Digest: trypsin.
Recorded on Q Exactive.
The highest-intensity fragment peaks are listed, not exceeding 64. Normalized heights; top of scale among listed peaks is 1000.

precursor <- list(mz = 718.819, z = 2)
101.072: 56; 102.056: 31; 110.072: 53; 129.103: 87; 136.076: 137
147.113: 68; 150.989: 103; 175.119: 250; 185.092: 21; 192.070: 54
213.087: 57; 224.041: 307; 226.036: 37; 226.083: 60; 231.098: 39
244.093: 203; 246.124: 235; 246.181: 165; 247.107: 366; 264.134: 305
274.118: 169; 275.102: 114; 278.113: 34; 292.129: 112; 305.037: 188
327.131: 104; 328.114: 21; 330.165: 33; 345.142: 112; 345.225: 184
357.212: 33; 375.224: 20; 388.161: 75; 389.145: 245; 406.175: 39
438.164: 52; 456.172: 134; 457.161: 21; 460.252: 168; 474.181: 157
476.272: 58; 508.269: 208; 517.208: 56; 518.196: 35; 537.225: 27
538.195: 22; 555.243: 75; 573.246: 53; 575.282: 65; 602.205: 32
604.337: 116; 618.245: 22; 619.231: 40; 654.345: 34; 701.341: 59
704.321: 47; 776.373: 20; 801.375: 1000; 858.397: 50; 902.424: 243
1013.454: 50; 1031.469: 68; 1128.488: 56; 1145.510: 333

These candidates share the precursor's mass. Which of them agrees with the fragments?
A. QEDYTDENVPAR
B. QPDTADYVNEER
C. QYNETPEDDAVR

QYNETPEDDAVR, choice C. Count of matched b and y ions: 1 for A, 1 for B and 11 for C.

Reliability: confident
Assignments: 101.07 (a1) | 102.06 (imm E) | 136.08 (imm Y) | 175.12 (y1) | 213.09 (internal ET-H2O) | 226.08 (internal NE-H2O) | 231.10 (internal ET) | 244.09 (internal NE) | 264.13 (a2) | 274.12 (b2-H2O) | 275.10 (b2-NH3) | 278.11 (internal YN) | 292.13 (b2) | 327.13 (internal NET-H2O) | 345.14 (internal NET) | 345.23 (y3) | 388.16 (b3-H2O) | 389.15 (b3-NH3) | 406.18 (b3) | 457.16 (internal PEDD) | 460.25 (y4) | 517.21 (b4-H2O) | 518.20 (b4-NH3) | 575.28 (y5) | 618.25 (b5-H2O) | 619.23 (b5-NH3) | 704.32 (y6) | 801.38 (y7) | 902.42 (y8) | 1013.45 (y9-H2O) | 1031.47 (y9) | 1128.49 (y10-NH3) | 1145.51 (y10)